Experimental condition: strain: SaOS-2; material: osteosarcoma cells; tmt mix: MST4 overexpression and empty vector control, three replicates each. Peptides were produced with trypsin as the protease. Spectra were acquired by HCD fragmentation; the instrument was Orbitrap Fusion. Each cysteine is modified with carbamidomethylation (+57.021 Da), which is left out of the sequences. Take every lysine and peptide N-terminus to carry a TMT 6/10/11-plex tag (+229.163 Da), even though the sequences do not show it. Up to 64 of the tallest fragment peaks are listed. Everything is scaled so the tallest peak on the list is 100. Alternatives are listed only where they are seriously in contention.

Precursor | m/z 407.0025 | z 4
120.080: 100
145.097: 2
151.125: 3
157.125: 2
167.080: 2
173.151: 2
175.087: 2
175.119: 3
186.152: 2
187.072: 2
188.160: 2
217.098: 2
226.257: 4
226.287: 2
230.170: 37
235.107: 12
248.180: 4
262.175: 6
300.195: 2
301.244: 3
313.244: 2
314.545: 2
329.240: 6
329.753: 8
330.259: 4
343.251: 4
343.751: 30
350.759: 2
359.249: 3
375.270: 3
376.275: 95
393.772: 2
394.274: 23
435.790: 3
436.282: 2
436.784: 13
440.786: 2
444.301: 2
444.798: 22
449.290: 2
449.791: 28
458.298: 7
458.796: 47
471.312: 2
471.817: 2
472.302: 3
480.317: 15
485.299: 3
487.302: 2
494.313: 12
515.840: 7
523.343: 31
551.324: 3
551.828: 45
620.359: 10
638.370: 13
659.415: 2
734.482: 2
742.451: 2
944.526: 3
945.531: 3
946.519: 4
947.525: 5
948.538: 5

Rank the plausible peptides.
VKETADFK, probability 0.98

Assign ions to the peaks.
120.080 [immonium F]; 376.275 [y1]; 458.796 [b4++]; 551.828 [b6++]; 230.170 [whole tag]; 523.343 [y2]; 343.751 [b2++]; 449.791 [b4-H2O++]; 638.370 [y3]; 494.313 [b5++]; 620.359 [y3-H2O]; 329.240 [b1]; 262.175 [y2++]; 301.244 [a1]; 359.249 [y1-NH3]; 187.072 [int. AD]

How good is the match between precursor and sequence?
m/z calculated: 407.0024. Resulting error: +0.3 ppm.